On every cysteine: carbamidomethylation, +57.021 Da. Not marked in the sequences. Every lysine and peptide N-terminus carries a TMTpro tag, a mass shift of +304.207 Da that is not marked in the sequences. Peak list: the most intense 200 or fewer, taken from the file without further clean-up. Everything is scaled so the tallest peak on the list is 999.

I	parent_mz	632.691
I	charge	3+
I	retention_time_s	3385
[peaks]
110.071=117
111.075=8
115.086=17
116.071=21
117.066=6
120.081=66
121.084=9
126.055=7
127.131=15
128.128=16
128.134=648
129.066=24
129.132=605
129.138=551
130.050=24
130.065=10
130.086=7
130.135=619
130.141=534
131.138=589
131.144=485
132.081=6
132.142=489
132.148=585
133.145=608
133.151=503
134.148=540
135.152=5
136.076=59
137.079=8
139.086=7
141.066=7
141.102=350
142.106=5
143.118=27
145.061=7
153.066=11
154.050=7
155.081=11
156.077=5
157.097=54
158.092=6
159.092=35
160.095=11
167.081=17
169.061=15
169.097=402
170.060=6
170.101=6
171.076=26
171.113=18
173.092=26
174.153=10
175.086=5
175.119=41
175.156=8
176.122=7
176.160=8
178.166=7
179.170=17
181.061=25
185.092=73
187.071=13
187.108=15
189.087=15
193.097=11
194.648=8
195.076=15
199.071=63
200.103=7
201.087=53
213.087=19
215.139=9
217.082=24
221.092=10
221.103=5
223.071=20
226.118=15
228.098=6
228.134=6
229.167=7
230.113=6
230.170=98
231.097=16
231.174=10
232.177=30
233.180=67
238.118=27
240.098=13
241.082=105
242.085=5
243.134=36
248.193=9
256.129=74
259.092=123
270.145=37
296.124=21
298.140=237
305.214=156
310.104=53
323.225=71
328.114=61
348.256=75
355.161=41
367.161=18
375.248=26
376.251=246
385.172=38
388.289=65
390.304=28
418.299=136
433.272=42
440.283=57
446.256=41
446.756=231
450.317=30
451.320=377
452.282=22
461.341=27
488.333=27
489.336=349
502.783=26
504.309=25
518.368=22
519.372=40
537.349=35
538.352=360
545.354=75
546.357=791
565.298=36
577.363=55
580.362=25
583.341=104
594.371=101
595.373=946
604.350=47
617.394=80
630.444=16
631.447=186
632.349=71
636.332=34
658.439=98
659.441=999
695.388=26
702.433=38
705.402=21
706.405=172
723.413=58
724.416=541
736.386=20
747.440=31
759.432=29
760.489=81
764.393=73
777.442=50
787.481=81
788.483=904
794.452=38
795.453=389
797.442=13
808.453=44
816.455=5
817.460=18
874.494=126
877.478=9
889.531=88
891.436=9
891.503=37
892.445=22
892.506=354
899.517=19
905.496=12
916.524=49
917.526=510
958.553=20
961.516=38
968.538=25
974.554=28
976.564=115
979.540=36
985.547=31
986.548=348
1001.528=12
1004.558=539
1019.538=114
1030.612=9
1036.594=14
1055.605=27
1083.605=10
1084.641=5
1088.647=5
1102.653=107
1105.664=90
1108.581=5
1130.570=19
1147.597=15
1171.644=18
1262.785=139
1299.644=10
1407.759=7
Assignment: ALGLEESPAEGSK [0.99]
Calculated mass: 1895.0497 Da
Cleavages seen: 12 of 12
Precursor neutral mass: 1895.051 Da
Interpreted peaks: 659.441 b4, 595.373 y3, 788.483 b5, 546.357 b3, 128.134 reporter, 130.135 reporter, 133.145 reporter, 129.132 reporter, 131.138 reporter, 132.148 reporter, 129.138 reporter, 724.416 y4, 134.148 reporter, 1004.558 b7, 130.141 reporter, 917.526 b6, 133.151 reporter, 132.142 reporter, 131.144 reporter, 169.097 int(PA), 795.453 y5, 451.320 y1, 538.352 y2, 892.506 y6, 141.102 int(PA-CO), 489.336 b2, 986.548 b7-H2O, 376.251 b1, 298.140 int(PAE), 446.756 y6^2, 631.447 a4, 706.405 y4-H2O, 305.214 tag ion, 874.494 y6-H2O, 259.092 int(EE), 976.564 a7, 241.082 int(EE-H2O), 889.531 a6, 760.489 a5, 348.256 a1, 256.129 int(SPA), 185.092 int(SP), 199.071 int(ES-H2O), 577.363 y3-H2O, 157.097 int(SP-CO), 201.087 int(AE), 777.442 y5-H2O, 355.161 int(PAEG), 385.172 int(ESPA), 979.540 y7, 243.134 int(LE), 238.118 int(SPA-H2O), 461.341 a2, 143.118 int(LG-CO), 173.092 int(AE-CO), 217.082 int(ES), 899.517 b6-H2O, 171.113 int(LG), 167.081 int(SP-H2O), 231.097 int(EE-CO), 128.128 reporter, 189.087 int(ES-CO), 169.061 int(EG-H2O), 127.131 reporter, 187.071 int(EG), 1083.605 b8-H2O, 215.139 int(LE-CO), 145.061 int(GS), 170.101 int(PA) M+1, 117.066 int(GS-CO), 135.152 reporter, 242.085 int(EE-H2O) M+1, 142.106 int(PA-CO) M+1, 1108.581 y8

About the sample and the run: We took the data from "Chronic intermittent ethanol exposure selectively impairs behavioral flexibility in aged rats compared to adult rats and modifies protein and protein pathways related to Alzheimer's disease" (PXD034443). Sampled organism(s): Rattus norvegicus. Sample details: material: hippocampus; time: aged (70 weeks old at start); tmt mix: ethanol gavage and water gavage rats; fraction: 20. Cleavage enzyme: trypsin. Spectra from Q Exactive HF.